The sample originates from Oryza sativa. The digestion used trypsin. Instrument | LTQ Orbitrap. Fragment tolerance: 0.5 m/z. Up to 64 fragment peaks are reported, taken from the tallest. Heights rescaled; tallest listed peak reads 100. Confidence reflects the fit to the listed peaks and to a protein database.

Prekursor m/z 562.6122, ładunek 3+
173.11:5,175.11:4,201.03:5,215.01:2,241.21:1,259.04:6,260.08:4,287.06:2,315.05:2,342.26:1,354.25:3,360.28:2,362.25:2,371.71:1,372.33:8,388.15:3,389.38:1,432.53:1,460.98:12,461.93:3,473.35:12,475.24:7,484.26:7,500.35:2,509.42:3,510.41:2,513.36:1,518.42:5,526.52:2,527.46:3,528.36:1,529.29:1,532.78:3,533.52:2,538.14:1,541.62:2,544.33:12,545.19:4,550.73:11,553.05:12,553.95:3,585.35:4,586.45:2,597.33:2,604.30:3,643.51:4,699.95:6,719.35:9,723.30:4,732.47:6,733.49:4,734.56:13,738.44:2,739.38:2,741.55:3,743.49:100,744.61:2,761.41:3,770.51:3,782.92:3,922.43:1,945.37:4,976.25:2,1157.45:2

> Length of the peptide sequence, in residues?
15 residues.

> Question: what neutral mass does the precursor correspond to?
Mass (neutral) 1684.815 Da, computed as (m/z − 1.00728) × 3.

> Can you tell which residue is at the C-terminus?
Lysine, symbol K.

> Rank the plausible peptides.
* SLSLKPDPEDEEAQK, 99%

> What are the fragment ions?
173.11: a(2), 201.03: b(2), 460.98: y(12)-H2O+++, 473.35: y(8)++, 475.24: y(4), 484.26: b(9)++, 604.30: y(5), 643.51: y(11)++, 699.95: y(12)++, 719.35: y(6), 734.56: y(13)-H2O++, 741.55: b(7), 743.49: y(13)++, 770.51: b(14)++, 945.37: y(8), 1157.45: y(10)

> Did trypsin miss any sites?
Count: 0.

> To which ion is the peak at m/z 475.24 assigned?
The ion observed at m/z 475.24 is y(4). It represents the last 4 residues (EAQK), charge 1+.

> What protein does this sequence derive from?
Tripeptidyl-peptidase 2 (TPP2, Q6ESI7), residues 1213 to 1227; the same sequence is also encoded elsewhere (other genes: 1).